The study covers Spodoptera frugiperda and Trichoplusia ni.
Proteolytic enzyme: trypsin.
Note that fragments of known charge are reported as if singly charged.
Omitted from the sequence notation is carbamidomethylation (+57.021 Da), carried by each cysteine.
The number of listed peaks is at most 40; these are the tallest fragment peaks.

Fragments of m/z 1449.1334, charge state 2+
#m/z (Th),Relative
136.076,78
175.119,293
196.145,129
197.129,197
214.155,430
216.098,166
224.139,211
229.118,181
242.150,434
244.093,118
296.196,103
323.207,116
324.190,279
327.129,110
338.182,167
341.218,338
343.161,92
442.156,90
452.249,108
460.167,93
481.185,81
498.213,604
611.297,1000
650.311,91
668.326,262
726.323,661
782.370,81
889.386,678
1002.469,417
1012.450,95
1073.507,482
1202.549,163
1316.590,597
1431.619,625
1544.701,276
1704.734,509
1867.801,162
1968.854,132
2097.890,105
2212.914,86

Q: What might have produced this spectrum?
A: QLVENTDETYCIDNEALYDICYR
Confidence in the match: 99%

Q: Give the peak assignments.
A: 611.297 = y4 | 889.386 = y6 | 726.323 = y5 | 1431.619 = y11 | 498.213 = y3 | 1316.590 = y10 | 1704.734 = y13 | 1073.507 = y8 | 242.150 = b2 | 214.155 = a2 | 1002.469 = y7 | 341.218 = b3 | 175.119 = y1 | 324.190 = b3-NH3 | 1544.701 = y12 | 668.326 = b6-NH3 | 224.139 = b2-H2O | 229.118 = int VE | 338.182 = y2 | 216.098 = int NT | 1202.549 = y9 | 1867.801 = y14 | 1968.854 = y15 | 244.093 = int EN | 323.207 = b3-H2O | 452.249 = b4-H2O | 2097.890 = y16 | 1012.450 = b9-H2O | 460.167 = int ENTD | 343.161 = int VEN | 2212.914 = y17 | 782.370 = b7-H2O | 481.185 = y3-NH3 | 136.076 = Y immonium

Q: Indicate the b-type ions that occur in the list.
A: b2 and b3.

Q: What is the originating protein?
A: Tubulin beta chain (LOC118277206, A0A9R0DFV7, Spodoptera frugiperda), residues 197 to 219 (other genes whose proteins hold it: 4).

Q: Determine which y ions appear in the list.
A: y1, y2, y3, y4, y5, y6, y7, y8, y9, y10, y11, y12, y13, y14, y15, y16 and y17.

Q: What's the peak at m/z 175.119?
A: Ion: y1. m/z: 175.119. Corresponds to the last residue (R), charge 1+.